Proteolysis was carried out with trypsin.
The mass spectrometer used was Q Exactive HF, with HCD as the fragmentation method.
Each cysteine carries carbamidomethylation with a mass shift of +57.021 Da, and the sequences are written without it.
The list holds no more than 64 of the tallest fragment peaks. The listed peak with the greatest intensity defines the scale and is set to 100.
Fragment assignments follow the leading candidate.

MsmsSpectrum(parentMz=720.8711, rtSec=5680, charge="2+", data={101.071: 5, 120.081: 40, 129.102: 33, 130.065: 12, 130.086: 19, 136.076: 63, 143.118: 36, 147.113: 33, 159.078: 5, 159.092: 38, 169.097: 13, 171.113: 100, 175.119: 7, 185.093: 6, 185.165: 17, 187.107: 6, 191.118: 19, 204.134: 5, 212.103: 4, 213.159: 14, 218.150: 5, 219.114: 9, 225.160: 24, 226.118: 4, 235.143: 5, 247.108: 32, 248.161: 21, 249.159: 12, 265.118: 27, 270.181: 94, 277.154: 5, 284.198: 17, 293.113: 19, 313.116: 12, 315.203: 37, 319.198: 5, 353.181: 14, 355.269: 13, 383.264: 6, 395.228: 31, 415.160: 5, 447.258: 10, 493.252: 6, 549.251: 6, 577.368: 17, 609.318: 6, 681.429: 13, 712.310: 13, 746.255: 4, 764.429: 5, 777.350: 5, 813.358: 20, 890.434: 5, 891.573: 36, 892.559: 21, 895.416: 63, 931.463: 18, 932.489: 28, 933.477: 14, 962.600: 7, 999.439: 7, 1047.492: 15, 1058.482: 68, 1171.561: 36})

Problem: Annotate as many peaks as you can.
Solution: y1 147.113 | y2 248.161 | y3 395.228 | y5 609.318 | y8 895.416 | y9 1058.482 | y10 1171.561 | b2 171.113 | b3 270.181 | b4 383.264 | y1-H2O 129.102 | y1-NH3 130.086 | a2 143.118 | a4 355.269 | internal VL-CO 185.165 | internal VL 213.159 | internal LY-CO 249.159 | internal LY 277.154 | internal AVL 284.198 | internal AVLY 447.258 | imm(F) 120.081 | imm(Y) 136.076

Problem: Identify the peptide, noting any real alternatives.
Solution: VAVLYGNDDVFTK [99%]

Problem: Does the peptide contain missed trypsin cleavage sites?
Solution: No missed sites.

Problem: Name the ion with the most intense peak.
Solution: At m/z 171.113 the ion is b2, which denotes the first 2 residues (VA), charge 1+.

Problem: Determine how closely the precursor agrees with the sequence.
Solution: The theoretical m/z is 720.8721, which gives an error of -1.4 ppm.

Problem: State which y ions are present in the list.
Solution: y1, y2, y3, y5, y8, y9 and y10.